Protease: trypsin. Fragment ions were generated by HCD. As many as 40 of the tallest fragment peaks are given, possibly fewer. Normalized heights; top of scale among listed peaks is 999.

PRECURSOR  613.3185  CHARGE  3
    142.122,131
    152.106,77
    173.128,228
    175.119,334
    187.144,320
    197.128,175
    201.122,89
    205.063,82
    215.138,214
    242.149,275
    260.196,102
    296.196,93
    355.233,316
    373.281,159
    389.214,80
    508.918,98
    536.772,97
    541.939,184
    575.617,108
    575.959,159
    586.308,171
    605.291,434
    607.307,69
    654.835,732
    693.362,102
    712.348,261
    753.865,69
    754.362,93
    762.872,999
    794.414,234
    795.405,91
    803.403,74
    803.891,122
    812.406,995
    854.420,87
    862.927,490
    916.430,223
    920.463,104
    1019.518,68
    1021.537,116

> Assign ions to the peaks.
internal-TV-CO at 173.128 | y(1) at 175.119 | a(2) at 187.144 | b(2)-H2O at 197.128 | internal-TV at 201.122 | b(2) at 215.138 | b(3)-H2O at 296.196 | y(3) at 389.214 | y(13)+++ at 508.918 | y(9)++ at 536.772 | y(14)+++ at 541.939 | y(10)++ at 586.308 | y(5) at 605.291 | y(11)++ at 654.835 | y(12)++ at 712.348 | y(13)-H2O++ at 753.865 | y(13)-NH3++ at 754.362 | y(13)++ at 762.872 | y(14)-H2O++ at 803.403 | y(14)-NH3++ at 803.891 | y(14)++ at 812.406 | y(15)-NH3++ at 854.420 | y(15)++ at 862.927 | y(8) at 916.430

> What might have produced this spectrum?
1) LTVTDHVRPVDSEVDR 99%